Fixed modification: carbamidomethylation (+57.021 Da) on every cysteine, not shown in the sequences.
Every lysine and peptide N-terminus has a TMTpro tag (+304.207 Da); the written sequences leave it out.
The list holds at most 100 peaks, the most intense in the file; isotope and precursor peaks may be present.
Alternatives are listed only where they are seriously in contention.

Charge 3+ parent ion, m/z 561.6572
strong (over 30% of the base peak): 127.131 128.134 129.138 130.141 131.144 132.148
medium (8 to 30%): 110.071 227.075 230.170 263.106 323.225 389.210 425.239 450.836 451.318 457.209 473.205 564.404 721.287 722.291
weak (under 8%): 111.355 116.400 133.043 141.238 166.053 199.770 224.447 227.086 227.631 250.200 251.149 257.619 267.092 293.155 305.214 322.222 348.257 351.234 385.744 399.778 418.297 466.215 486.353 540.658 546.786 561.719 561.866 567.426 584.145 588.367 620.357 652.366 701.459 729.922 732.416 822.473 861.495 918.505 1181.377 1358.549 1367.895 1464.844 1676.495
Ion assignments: 451.318 [y1] | 564.404 [y2] | 701.459 [y3] | 351.234 [y3++] | 861.495 [y4] | 918.505 [y5] | 418.297 [b1] | 652.366 [b3] | 822.473 [b5] | 588.367 [b3-CH4SO] | 110.071 [immonium H] | 133.043 [immonium C(cam)] | 305.214 [tag ion] | 127.131 [tag reporter] | 128.134 [tag reporter] | 129.138 [tag reporter] | 130.141 [tag reporter] | 131.144 [tag reporter] | 132.148 [tag reporter]
Peptide call: LSM[Oxidation]LGCHIK
Confidence in the match: 99%
Precursor error: -0.4 ppm; Intensity explained: 68%; Backbone bonds with an ion: 7 of 8; Protein match: Arginase-2, mitochondrial (Arg2, O08701); Residues: 58-66; Organism: Rattus norvegicus; Precursor neutral mass: 1681.950 Da; Residues whose order the peaks leave open: S2-M3

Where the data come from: Sample: Rattus norvegicus. Sample conditions: material: primary neurons. Protease for the digest: trypsin. Data were collected on Orbitrap Exploris 480. Processing: isotope clusters collapsed and converted to charge 1; other peaks left as measured.